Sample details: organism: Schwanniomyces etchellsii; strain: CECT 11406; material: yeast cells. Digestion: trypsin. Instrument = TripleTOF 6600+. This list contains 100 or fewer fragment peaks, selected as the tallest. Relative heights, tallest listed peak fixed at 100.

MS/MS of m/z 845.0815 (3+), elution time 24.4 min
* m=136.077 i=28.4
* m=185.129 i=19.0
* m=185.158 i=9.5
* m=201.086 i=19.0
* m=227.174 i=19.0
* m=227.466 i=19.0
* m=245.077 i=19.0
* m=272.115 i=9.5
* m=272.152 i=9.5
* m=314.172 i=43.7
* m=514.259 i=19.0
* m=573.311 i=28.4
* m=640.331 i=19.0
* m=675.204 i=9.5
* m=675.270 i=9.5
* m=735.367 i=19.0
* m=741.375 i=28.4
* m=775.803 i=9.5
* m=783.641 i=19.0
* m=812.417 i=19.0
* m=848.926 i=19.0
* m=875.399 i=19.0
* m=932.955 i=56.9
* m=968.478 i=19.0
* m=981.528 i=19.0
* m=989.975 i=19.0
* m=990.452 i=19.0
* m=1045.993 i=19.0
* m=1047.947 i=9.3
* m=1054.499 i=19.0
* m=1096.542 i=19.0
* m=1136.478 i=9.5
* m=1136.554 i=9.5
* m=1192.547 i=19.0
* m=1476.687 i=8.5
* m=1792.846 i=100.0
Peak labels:
735.367,y13^2+
1792.846,y16
989.975,y18^2+
201.086,b2
314.172,b3
741.375,b7
What it could be: {"AELLQDAPPELHSELDDSPSIEK": "60%"}
Neutral mass: 2532.223 Da